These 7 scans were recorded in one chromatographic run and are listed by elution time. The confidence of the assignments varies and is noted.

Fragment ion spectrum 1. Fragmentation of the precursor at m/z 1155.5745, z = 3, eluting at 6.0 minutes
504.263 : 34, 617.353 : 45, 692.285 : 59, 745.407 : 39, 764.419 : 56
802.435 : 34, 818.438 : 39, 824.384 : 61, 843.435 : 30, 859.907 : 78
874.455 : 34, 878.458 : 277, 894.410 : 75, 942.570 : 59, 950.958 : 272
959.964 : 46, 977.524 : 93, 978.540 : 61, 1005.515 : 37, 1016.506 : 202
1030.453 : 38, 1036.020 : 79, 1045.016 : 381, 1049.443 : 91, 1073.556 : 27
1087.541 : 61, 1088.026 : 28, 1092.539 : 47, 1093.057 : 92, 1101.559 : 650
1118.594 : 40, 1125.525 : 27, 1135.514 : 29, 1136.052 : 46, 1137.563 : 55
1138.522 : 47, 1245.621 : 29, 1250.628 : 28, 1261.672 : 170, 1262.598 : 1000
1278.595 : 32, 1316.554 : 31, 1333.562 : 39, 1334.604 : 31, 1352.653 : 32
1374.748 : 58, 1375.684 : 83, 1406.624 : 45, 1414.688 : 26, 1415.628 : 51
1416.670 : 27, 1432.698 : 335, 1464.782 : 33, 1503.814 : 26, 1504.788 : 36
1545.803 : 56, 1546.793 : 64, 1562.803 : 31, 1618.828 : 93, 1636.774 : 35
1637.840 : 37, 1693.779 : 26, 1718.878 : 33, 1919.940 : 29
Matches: {"EVGGTDLATNM[+15.9949]AMVGAIASILGIPSMESLEQSVR at M+1": "unlikely, 35%", "EVGGTDLATNMAM[+15.9949]VGAIASILGIPSMESLEQSVR at M+1": "unlikely, 25%", "none of these": "possible, 40%"}
Observed mass: 3463.702 Da (M+1 peak)
Fragment ions under the best match:
818.438 → y7
1262.598 → y11
1352.653 → y26-NH3 2+
1375.684 → y12
1406.624 → b14
1414.688 → y13-H2O
1432.698 → y13
1545.803 → y14
1546.793 → y14 isotope

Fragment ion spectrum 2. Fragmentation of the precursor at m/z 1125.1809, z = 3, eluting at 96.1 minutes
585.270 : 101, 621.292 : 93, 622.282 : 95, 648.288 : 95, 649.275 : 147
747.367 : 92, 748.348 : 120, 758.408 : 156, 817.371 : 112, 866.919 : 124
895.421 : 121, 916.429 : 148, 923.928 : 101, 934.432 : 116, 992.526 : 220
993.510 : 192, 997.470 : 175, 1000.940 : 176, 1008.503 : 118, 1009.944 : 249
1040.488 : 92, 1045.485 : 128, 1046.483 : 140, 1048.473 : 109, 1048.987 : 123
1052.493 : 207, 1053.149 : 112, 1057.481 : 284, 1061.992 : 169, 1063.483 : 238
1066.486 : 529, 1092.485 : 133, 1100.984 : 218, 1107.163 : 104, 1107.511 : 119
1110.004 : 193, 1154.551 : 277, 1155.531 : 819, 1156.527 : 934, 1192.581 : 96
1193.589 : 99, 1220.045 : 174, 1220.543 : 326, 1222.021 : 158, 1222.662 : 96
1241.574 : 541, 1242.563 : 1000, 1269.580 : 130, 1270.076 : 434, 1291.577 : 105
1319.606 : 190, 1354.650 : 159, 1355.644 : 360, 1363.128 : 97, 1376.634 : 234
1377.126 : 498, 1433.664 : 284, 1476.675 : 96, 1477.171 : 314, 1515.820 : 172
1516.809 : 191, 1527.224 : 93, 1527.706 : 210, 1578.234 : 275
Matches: {"SMTTSLDVVEGMQ[+0.9840]FDRGYISPYFVTDQ[+0.9840]ER": "confident, 98%"}
Modifications: deamidation on Q13 and deamidation on Q27 | Observed mass: 3372.521 Da
Fragment ions:
621.292 → b6
649.275 → y5
748.348 → y6
817.371 → b8-H2O
895.421 → y7
923.928 → y15 2+
997.470 → y16 2+
1000.940 → b18-H2O 2+
1009.944 → b18 2+
1045.485 → b10-H2O
1046.483 → b10-H2O isotope
1052.493 → y27 3+
1057.481 → b19-H2O 2+
1061.992 → y17 2+
1066.486 → b19 2+
1110.004 → b20 2+
1155.531 → y9
1156.527 → y9 isotope
1220.543 → y20 2+
1242.563 → y10
1270.076 → y21 2+
1319.606 → y22 2+
1355.644 → y11
1363.128 → b24 2+
1377.126 → y23 2+
1433.664 → y24 2+
1477.171 → y25 2+
1527.706 → y26 2+
1578.234 → y27 2+

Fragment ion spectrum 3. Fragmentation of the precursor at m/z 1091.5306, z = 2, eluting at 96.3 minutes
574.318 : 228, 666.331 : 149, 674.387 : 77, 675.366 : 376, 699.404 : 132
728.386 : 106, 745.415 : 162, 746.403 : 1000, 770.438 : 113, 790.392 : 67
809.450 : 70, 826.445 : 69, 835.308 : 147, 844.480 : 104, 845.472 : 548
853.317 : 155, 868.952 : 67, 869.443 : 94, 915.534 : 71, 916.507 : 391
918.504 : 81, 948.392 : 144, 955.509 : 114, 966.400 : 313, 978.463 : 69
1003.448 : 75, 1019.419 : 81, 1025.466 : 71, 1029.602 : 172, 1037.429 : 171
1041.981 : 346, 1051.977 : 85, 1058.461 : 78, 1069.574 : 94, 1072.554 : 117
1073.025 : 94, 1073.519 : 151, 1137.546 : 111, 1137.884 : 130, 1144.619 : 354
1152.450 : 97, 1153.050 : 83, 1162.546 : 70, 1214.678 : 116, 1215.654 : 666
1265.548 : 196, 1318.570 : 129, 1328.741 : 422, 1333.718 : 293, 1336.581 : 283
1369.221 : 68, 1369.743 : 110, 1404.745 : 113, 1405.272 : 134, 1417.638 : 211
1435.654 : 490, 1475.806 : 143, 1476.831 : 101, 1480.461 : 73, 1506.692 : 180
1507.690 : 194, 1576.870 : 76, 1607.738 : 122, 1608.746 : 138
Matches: {"SGESEDTFIADLAVATGAGQ[+0.9840]IK at M+1": "probable, 90%"}
Modifications: deamidation on Q20 | Observed mass: 2181.047 Da (M+1 peak)
Fragment ions:
574.318 → y6
675.366 → y7
728.386 → y8-H2O
746.403 → y8
835.308 → b8-H2O
845.472 → y9
853.317 → b8
916.507 → y10
948.392 → b9-H2O
966.400 → b9
1144.619 → y12
1215.654 → y13
1265.548 → b12
1318.570 → b13-H2O
1328.741 → y14
1336.581 → b13
1417.638 → b14-H2O
1435.654 → b14
1475.806 → y15
1506.692 → b15
1507.690 → b15 isotope
1607.738 → b16
1608.746 → b16 isotope

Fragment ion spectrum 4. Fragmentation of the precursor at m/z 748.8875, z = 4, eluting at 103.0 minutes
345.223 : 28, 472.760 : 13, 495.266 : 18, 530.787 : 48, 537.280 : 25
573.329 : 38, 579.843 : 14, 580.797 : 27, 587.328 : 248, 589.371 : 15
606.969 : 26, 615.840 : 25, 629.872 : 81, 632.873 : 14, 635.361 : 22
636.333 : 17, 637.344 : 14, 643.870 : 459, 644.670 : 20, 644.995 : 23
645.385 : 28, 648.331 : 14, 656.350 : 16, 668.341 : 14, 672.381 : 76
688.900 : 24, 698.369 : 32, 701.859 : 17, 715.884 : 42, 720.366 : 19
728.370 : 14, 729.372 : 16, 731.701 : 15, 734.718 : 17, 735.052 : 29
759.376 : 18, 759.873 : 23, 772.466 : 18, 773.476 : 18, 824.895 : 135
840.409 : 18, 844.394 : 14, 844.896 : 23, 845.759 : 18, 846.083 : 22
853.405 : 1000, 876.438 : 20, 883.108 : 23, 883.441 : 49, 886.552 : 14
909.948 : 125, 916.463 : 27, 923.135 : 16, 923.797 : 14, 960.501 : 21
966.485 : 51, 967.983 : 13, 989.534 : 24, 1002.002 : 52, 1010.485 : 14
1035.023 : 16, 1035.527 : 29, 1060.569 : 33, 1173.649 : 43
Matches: {"YKDLQDIIAILGMDELSEDDKQIVAR at M+1": "confident, 99%"}
Modifications: none | Observed mass: 2991.521 Da (M+1 peak)
Fragment ions:
345.223 → y3
472.760 → y8 2+
495.266 → b8 2+
530.787 → b9 2+
537.280 → y9 2+
580.797 → y10 2+
587.328 → b10 2+
606.969 → y16 3+
635.361 → b11-NH3 2+
637.344 → y11 2+
643.870 → b11 2+
644.670 → y17 3+
648.331 → b5
668.341 → y18 3+
672.381 → b12 2+
701.859 → y12 2+
759.376 → y13 2+
759.873 → y13 2+ isotope
824.895 → y14 2+
844.394 → y15-H2O 2+
844.896 → y15-NH3 2+
853.405 → y15 2+
876.438 → b7
883.108 → b23 3+
883.441 → b23 3+ isotope
909.948 → y16 2+
916.463 → b16 2+
966.485 → y17 2+
989.534 → b8
1002.002 → y18 2+
1060.569 → b9
1173.649 → b10

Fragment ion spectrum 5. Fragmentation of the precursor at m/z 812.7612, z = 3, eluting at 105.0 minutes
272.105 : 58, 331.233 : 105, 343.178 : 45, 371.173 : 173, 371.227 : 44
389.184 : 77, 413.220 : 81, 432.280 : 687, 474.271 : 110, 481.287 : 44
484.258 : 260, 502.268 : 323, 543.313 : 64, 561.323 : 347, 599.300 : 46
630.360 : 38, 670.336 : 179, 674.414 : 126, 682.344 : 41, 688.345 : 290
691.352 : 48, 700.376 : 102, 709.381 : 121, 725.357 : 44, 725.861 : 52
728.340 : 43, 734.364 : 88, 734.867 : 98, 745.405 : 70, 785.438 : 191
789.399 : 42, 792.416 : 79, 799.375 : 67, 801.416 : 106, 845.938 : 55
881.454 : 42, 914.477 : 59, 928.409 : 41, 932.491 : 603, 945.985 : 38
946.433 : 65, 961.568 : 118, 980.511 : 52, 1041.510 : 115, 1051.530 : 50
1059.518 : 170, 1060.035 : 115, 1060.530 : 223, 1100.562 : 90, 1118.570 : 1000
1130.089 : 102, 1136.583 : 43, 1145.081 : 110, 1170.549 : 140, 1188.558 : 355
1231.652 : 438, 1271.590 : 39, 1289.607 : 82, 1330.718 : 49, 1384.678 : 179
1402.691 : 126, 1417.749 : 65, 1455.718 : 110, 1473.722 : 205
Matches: not identified
Observed mass: 2435.262 Da

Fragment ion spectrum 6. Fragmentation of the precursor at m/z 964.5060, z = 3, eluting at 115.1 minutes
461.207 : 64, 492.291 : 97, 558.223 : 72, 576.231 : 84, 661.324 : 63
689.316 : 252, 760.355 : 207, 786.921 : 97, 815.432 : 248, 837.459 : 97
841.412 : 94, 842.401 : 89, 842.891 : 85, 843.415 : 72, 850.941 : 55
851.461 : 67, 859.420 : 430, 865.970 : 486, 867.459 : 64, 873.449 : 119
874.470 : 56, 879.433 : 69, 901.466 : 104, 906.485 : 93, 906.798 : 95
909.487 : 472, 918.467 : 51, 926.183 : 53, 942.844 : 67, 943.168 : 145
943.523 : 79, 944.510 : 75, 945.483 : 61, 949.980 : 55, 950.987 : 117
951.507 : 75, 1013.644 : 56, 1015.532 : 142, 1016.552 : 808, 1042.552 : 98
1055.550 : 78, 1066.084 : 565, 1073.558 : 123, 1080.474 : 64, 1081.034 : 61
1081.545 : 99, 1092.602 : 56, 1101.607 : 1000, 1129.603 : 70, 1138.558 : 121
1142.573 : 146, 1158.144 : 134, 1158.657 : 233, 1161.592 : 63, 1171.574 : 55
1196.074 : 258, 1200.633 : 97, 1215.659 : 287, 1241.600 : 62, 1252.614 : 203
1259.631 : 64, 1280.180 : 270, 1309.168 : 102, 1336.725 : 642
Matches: {"AM[+15.9949]LEDIAVLTSGTMIAEDLGLKLENVK at M+1": "probable, 90%"}
Modifications: oxidation on M2 | Observed mass: 2890.496 Da (M+1 peak)
Fragment ions:
461.207 → b4
558.223 → b5-H2O
576.231 → b5
661.324 → a6
689.316 → b6
760.355 → b7
837.459 → y15 2+
841.412 → b8-H2O
859.420 → b8
865.970 → y16 2+
909.487 → y17 2+
942.844 → parent-CH4SO 3+
951.507 → y18-NH3 2+
1013.644 → y9
1016.552 → y19 2+
1055.550 → b10-H2O
1066.084 → y20 2+
1073.558 → b10
1092.602 → y21-H2O 2+
1101.607 → y21 2+
1142.573 → b11-H2O
1158.144 → y22 2+
1215.659 → y23 2+
1280.180 → y24 2+
1336.725 → y25 2+

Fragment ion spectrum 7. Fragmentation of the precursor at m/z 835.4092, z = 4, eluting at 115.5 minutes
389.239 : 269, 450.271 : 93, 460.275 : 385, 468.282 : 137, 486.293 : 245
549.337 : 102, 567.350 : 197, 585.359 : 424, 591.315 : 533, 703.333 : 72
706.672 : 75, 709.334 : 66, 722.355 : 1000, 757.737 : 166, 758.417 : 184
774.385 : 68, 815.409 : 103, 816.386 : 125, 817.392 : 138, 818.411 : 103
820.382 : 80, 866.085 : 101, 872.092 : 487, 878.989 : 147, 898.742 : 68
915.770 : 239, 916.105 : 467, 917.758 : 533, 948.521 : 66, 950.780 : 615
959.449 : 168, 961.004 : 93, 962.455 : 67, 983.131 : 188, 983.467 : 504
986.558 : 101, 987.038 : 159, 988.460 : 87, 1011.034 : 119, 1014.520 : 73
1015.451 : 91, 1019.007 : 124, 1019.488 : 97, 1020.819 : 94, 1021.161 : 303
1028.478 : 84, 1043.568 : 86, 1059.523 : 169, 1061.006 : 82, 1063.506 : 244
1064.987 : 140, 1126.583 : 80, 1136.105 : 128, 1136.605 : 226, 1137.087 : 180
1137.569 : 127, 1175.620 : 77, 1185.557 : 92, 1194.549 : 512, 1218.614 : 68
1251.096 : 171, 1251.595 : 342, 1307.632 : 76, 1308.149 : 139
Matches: {"GLTTLVGDEGGFAPSLASHDEAFDLLMMAIEK at M+3": "probable, 90%"}
Modifications: none | Observed mass: 3337.608 Da (M+3 peak)
Fragment ions:
389.239 → y3
460.275 → y4
468.282 → b5-H2O
486.293 → b5
567.350 → b6-H2O
585.359 → b6
591.315 → y5
706.672 → y19 3+
722.355 → y6
817.392 → y23 3+
818.411 → y7-NH3
898.742 → y25 3+
917.758 → y26 3+
948.521 → y8
950.780 → y27 3+
1059.523 → y19 2+
1063.506 → b22 2+
1194.549 → b24 2+
1251.096 → b25 2+
1251.595 → b25 2+ isotope
1307.632 → b26 2+

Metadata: Proteolysis was carried out with trypsin. The peptide ions were fragmented by CID; the mass spectrometer was LTQ Orbitrap Velos.